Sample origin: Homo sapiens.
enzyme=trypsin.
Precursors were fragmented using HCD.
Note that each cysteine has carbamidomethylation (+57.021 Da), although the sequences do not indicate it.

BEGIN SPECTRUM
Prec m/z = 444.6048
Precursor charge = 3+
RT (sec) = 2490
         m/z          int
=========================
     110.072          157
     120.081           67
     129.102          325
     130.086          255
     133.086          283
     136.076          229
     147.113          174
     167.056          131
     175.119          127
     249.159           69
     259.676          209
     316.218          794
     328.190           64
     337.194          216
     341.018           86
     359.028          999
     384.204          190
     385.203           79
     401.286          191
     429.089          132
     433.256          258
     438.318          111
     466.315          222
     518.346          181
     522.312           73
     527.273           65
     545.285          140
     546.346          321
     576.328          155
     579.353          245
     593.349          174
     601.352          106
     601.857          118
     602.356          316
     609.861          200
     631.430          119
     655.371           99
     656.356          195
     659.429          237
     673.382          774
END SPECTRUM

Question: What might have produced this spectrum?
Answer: LYRLLPMRAAK [99%]

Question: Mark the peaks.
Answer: 129.102 = y1-H2O; 130.086 = y1-NH3; 136.076 = imm Y; 147.113 = y1; 249.159 = a2; 337.194 = y6²⁺; 385.203 = int PMR; 433.256 = b3; 518.346 = a4; 522.312 = b8²⁺; 527.273 = int PMRAA; 546.346 = b4; 576.328 = y5; 593.349 = b10²⁺; 601.352 = y10-NH3²⁺; 601.857 = y10-NH3²⁺+i; 609.861 = y10²⁺; 631.430 = a5; 656.356 = y6-NH3; 659.429 = b5; 673.382 = y6

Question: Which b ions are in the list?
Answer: b3, b4, b5, b8 and b10.

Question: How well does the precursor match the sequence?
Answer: Taking 444.6042 as the calculated m/z, the error equals +1.4 ppm.

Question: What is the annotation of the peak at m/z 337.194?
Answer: m/z 337.194 represents y6²⁺, namely the last 6 residues (PMRAAK), charge 2+.

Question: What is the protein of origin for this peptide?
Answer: Zinc finger and BTB domain-containing protein 4 (ZBTB4, Q9P1Z0), residues 414 to 424.